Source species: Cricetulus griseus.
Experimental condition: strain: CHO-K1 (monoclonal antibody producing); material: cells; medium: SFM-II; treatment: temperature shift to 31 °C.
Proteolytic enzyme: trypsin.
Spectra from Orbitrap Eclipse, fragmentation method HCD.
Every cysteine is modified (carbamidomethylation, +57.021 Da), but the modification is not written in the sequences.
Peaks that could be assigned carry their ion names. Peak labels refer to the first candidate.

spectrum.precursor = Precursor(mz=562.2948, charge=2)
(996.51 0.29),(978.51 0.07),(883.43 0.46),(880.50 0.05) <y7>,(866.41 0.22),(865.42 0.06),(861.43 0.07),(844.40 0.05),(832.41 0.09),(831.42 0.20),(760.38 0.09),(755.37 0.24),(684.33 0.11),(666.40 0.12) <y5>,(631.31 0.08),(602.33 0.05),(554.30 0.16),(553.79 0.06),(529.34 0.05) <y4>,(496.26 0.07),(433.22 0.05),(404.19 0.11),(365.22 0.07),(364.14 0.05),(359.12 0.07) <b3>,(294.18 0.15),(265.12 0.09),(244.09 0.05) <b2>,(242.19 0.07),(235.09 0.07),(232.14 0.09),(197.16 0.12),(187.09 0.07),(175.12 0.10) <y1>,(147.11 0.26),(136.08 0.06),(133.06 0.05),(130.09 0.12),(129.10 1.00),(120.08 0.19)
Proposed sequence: DQDVHIIQR (0.90)
Calculated mass: 1122.5782 Da; Share of listed intensity explained: 8%; Bond coverage: 5 of 8; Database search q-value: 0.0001; Observed mass: 1122.575 Da; Order taken from the database: D1-Q2, I6-Q8
Likely also present: KIQASTMAFK, charge 2, m/z 562.81; its peaks: 147.11: y1; 242.19: b2; 294.18: y2; 365.22: y3; 496.26: y4; 684.33: y6; 755.37: y7; 883.43: y8; 978.51: b9; 996.51: y9